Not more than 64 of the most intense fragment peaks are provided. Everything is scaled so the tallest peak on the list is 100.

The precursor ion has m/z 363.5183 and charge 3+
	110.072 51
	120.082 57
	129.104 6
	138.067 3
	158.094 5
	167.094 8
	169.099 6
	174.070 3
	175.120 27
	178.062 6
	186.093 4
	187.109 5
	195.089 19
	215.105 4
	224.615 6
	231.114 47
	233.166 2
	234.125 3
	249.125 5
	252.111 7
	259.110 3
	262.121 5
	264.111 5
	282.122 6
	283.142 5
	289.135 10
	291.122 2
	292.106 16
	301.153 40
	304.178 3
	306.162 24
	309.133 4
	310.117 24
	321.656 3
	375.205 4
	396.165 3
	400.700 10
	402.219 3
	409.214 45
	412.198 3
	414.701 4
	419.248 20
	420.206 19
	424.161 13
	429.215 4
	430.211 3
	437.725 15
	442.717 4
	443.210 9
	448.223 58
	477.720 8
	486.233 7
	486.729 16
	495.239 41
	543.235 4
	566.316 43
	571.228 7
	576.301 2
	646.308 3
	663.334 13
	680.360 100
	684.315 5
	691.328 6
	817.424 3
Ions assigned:
y5 680.360
imm. F 120.082
imm. H 110.072
y6(2+) 409.214
y4 566.316
y8(2+) 495.239
y1 175.120
internal-DGH 310.117
y2 306.162
y3 419.248
internal-GH 195.089
y8-NH3(2+) 486.729
y7(2+) 437.725
internal-DGHN 424.161
y5-NH3 663.334
y2-NH3 289.135
y6-NH3(2+) 400.700
internal-GH-CO 167.094
y8-H2O(2+) 486.233
internal-HN 252.111
y1-NH3 158.094
a2 187.109
b5(2+) 262.121
y7-NH3(2+) 429.215
internal-NFI 375.205
internal-GHN 309.133
b2 215.105
y6 817.424
y3-NH3 402.219
Top candidate: VDGHNFIMR
Conf.: 99%
Error: +9.0 ppm; Bond coverage: 8 of 8; Source protein: CMP-N-acetylneuraminate-beta-galactosamide-alpha-2,3-sialyltransferase 2 (ST3GAL2, Q16842); Organism: Homo sapiens; Stretches of unproven order: none

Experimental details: Organism: Homo sapiens. Fragmentation mode: HCD.